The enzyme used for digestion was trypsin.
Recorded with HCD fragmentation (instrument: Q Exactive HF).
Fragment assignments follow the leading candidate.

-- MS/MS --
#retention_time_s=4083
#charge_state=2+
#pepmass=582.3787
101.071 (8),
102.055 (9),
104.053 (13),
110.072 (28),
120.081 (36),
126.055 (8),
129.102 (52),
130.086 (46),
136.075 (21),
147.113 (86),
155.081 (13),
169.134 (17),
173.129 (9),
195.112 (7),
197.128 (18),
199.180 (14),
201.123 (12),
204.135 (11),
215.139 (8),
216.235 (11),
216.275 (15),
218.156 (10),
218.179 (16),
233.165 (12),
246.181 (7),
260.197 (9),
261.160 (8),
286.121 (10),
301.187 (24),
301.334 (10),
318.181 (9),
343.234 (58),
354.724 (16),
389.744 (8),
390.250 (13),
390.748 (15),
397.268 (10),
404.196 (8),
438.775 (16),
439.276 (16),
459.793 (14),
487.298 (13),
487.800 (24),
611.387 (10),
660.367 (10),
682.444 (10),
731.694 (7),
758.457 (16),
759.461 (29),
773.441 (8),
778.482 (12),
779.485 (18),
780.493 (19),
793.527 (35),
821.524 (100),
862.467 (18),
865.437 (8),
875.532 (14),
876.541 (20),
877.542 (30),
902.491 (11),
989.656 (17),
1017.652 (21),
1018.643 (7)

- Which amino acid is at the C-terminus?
  Lysine (K)

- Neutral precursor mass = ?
  That works out to 1162.743 Da: (m/z − 1.00728) × 2.

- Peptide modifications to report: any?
  No, none.

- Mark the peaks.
  immonium E (102.06), y(1)-18 (129.10), y(1)-17 (130.09), y(1) (147.11), a(2) (199.18), y(2) (246.18), y(3) (343.23), b(6)(2+) (354.72), b(8)(2+) (459.79), b(5) (611.39), a(7) (793.53), b(7) (821.52), a(9) (989.66), b(9) (1017.65)

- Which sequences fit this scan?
  LLERVPIPVK
Match confidence: 0.99